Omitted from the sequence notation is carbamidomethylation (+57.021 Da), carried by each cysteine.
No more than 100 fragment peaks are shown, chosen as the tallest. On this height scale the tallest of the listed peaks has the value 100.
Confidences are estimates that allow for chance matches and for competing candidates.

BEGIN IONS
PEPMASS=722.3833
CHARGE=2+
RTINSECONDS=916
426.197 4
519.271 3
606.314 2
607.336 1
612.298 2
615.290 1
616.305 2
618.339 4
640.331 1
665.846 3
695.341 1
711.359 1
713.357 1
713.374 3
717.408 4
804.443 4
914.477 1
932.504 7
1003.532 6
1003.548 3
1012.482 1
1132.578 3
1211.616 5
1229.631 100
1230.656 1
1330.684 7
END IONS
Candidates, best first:
- LTPEAQSVVTEAAK, 0.99
Formula: C62H106N16O23; Calculated mass: 1442.7617 Da; Precursor error: -6.7 ppm; Explained intensity: 91%; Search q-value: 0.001; Precursor neutral mass: 1442.752 Da; Termini: one end was not made by the enzyme; Residues whose order the peaks leave open: T10-K14
Annotated peaks:
426.197 internal PEAQ
519.271 y5
606.314 y12-H2O++
612.298 internal PEAQSV
618.339 y6
640.331 b6
665.846 y13++
713.374 p-H2O++
717.408 y7
804.443 y8
914.477 y9-H2O
932.504 y9
1003.548 y10
1132.578 y11
1211.616 y12-H2O
1229.631 y12
1330.684 y13

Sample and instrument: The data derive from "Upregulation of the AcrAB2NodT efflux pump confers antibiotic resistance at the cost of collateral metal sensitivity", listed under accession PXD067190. Organism of origin: Caulobacter vibrioides. Conditions of this sample: material: whole cells (total protein fraction). Digestion: trypsin. MS/MS acquired on timsTOF Pro.